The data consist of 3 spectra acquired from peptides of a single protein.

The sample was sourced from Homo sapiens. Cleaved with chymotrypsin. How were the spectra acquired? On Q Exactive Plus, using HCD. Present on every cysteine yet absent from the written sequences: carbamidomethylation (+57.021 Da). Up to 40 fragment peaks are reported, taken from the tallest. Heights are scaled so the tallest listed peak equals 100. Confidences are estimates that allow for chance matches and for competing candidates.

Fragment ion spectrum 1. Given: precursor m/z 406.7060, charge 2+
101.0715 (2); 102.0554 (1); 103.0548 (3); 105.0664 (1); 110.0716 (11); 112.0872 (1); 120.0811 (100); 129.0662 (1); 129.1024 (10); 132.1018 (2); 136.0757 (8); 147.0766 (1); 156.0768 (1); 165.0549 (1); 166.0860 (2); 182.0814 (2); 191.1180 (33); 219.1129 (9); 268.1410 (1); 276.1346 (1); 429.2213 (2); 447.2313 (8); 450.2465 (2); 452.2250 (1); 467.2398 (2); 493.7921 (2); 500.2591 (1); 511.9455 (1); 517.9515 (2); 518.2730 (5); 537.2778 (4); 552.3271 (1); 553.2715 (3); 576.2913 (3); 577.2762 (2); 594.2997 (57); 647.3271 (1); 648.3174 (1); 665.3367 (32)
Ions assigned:
166.0860  y1
450.2465  y3
537.2778  y4
594.2997  y5
665.3367  y6
219.1129  b2
276.1346  b3
647.3271  b6
576.2913  y5-H2O
577.2762  y5-NH3
191.1180  a2
129.0662  int. AG
429.2213  int. GSQR
101.0715  Q immonium
112.0872  R-NH3 immonium
120.0811  F immonium
Call: FAGSQRF
Assignment confidence: confident

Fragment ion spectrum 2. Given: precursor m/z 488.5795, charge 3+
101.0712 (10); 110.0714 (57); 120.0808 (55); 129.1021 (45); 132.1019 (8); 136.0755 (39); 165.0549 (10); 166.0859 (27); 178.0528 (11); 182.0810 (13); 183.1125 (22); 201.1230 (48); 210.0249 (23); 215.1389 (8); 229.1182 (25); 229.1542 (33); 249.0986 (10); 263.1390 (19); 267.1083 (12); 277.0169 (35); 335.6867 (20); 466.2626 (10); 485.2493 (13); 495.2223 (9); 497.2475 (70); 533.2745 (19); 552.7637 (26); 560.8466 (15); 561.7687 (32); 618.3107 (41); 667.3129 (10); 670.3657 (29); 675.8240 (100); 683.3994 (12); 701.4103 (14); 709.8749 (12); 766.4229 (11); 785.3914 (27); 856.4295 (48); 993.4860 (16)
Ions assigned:
166.0859  y1
485.2493  y3
670.3657  y5
335.6867  y5++
785.3914  y6
856.4295  y7
993.4860  y8
497.2475  y8++
561.7687  y9++
618.3107  y10++
675.8240  y11++
229.1182  b2
552.7637  y9-H2O++
667.3129  y11-NH3++
201.1230  a2
249.0986  int. EH-H2O
267.1083  int. EH
495.2223  int. DIEH
110.0714  H immonium
120.0808  F immonium
136.0755  Y immonium
Call: LDIEHADGKRYF
Assignment confidence: confident

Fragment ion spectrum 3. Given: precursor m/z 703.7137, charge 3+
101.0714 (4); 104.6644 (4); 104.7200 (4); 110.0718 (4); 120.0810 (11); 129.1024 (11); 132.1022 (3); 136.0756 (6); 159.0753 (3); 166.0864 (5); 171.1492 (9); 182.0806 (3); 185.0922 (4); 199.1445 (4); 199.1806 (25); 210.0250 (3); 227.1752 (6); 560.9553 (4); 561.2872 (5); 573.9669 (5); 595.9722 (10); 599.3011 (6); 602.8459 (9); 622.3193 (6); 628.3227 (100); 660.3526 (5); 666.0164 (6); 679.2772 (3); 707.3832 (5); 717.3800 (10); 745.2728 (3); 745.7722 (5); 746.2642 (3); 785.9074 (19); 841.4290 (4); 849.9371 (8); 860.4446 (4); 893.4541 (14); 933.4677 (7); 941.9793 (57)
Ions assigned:
182.0806  y1
707.3832  y6
602.8459  y10++
660.3526  y11++
717.3800  y12++
785.9074  y13++
849.9371  y14++
893.4541  y15++
595.9722  y15+++
941.9793  y16++
628.3227  y16+++
666.0164  y17+++
227.1752  b2
841.4290  y14-NH3++
933.4677  y16-NH3++
199.1806  a2
185.0922  int. PS
679.2772  int. PSQHND
101.0714  Q immonium
110.0718  H immonium
136.0756  Y immonium
Call: LLPSQHNDIIRDALGQRY
Assignment confidence: confident

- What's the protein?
  Neutral alpha-glucosidase AB (GANAB, Q14697).

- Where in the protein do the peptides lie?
  LDIEHADGKRYF (428-439), FAGSQRF (605-611), LLPSQHNDIIRDALGQRY (688-705).

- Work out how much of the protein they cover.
  37 of 944 residues covered (4%).